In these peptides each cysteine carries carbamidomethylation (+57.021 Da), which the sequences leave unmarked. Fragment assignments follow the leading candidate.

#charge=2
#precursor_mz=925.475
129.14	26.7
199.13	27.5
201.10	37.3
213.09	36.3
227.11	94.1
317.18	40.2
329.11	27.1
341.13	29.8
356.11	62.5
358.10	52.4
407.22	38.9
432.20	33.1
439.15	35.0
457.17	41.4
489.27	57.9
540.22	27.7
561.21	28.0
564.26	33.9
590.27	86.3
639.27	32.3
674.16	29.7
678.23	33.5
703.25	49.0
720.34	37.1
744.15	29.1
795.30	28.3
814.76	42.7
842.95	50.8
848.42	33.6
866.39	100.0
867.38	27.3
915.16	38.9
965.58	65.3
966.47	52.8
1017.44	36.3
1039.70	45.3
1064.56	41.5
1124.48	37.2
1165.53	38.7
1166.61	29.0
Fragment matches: 317.18 (y3 +GLK); 432.20 (y4 +N(+0.98)); 489.27 (y5 +G); 590.27 (y6 +T); 703.25 (y7 +I); 866.39 (y8 +Y); 965.58 (y9 +V); 1064.56 (y10 +V); 1165.53 (y11 +T); 129.14 (y1-H2O); 201.10 (a2); 1166.61 (y11+i)
Peptide call: IDPEETTVVYITGN(+0.98)GLK
Certainty: 0.98
Other possibilities: none
Modified residues: deamidation on N14; Explained intensity: 36%; Cleavages seen: 9 of 16; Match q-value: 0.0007; Source protein: Threonine synthase (Tery_4348, Q10WN4); Residues: 379-395; Observed mass: 1848.935 Da; Order taken from the database: I1-T6, G15-K17

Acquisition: Species: Trichodesmium erythraeum IMS101. Experimental condition: strain: IMS101. The proteins were cleaved with trypsin. Acquired on Orbitrap Fusion. MS2 resolution: low (0.5 m/z tolerance).